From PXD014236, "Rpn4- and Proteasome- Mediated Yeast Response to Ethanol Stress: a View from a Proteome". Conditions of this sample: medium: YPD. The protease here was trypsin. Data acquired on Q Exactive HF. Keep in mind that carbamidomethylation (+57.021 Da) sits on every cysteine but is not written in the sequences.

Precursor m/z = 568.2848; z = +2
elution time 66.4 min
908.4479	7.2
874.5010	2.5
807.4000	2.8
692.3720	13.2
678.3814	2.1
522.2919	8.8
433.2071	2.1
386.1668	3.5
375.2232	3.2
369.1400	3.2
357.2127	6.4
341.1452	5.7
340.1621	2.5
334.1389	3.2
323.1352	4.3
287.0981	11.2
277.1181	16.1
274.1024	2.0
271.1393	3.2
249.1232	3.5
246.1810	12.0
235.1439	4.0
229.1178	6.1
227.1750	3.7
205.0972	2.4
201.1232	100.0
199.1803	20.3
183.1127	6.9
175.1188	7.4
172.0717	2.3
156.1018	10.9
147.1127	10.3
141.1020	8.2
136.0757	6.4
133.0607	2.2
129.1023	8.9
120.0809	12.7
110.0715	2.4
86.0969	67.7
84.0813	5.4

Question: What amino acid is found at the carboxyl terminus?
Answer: That is lysine (K).

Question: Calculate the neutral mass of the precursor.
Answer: Result 1134.555 Da; calc: (m/z − 1.00728) × 2.

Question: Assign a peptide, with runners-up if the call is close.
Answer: DIDNGVFEVK
P(correct): 0.99

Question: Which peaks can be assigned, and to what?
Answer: 84.08 = K-NH3 immonium, 86.10 = L/I immonium, 120.08 = F immonium, 129.10 = y1-H2O+, 147.11 = y1+, 172.07 = int(NG), 201.12 = a2+, 229.12 = b2+, 246.18 = y2+, 249.12 = int(FE-CO), 271.14 = int(NGV), 277.12 = int(FE), 287.10 = int(DNG), 357.21 = y3-H2O+, 375.22 = y3+, 386.17 = int(DNGV), 433.21 = int(GVFE), 522.29 = y4+, 678.38 = y6+

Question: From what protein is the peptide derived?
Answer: Import motor subunit, mitochondrial (SSC1, P0CS90), residues 233 to 242.